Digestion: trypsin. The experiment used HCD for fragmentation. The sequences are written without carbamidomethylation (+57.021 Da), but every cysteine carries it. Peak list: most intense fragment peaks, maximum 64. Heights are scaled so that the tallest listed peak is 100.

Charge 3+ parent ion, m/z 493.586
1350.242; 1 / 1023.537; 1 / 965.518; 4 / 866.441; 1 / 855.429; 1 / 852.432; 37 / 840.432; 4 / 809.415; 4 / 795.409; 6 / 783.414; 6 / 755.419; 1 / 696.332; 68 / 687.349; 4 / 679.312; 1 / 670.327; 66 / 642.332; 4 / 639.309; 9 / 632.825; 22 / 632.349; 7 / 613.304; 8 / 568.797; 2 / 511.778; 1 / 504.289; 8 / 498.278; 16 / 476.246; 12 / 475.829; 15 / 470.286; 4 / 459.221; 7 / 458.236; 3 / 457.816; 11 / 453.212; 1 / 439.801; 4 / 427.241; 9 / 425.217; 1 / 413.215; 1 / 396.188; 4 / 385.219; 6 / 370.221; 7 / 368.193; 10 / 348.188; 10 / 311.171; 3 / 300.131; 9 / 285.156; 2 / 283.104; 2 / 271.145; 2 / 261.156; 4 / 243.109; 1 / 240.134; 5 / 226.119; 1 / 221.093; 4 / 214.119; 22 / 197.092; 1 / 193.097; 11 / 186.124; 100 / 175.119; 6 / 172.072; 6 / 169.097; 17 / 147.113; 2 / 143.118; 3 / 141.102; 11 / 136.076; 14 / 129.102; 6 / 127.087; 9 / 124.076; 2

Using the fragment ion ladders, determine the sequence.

A neutral mass of 1477.736 Da follows from the precursor at m/z 493.586 with charge 3+.

y series | from C-terminus | start H2O + H+ (19.018):
y1 147.113: +128.095 = K
y2 261.156: +114.043 = N
y3 348.188: +87.032 = S
y4 476.246: +128.058 = Q
y5 639.309: +163.063 = Y
y6 696.332: +57.023 = G
y7 809.415: +113.083 = L/I
y8 866.441: +57.026 = G
Going from the last y ion to the whole peptide (MH+): 612.30 = residues not identified by this step

We read the b series from the N-terminus, starting from a proton (1.007):
b ion 370.221: +369.214 = residues not identified by this step
b ion 427.241: +57.020 = G
b ion 498.278: +71.037 = A
b ion 613.304: +115.026 = perhaps D
b ion 670.327: +57.023 = G
b ion 783.414: +113.087 = L/I
b ion 840.432: +57.018 = G

Combined: [gap 369.214]GA[gap 115.026]GLGYQSNK. These steps give only the mass of each gap. Leu and Ile weigh the same, so both are written L.

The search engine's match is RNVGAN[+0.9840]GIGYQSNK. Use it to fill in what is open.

The gap of 369.214 is RNV, calculated 369.212.
The gap of 115.026 is N[+0.9840], calculated 115.027.
The peptide's calculated mass is 1477.727 Da.

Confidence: very strong, 99%
Peak annotations:
147.113	y1
261.156	y2
348.188	y3
476.246	y4
639.309	y5
696.332	y6
809.415	y7
866.441	y8
370.221	b3
427.241	b4
498.278	b5
613.304	b6
670.327	b7
783.414	b8
840.432	b9
129.102	y1-H2O
458.236	y4-H2O
459.221	y4-NH3
470.286	a5
642.332	a7
755.419	a8
186.124	internal NV-CO
193.097	internal GY-CO
214.119	internal NV
221.093	internal GY
136.076	immonium Y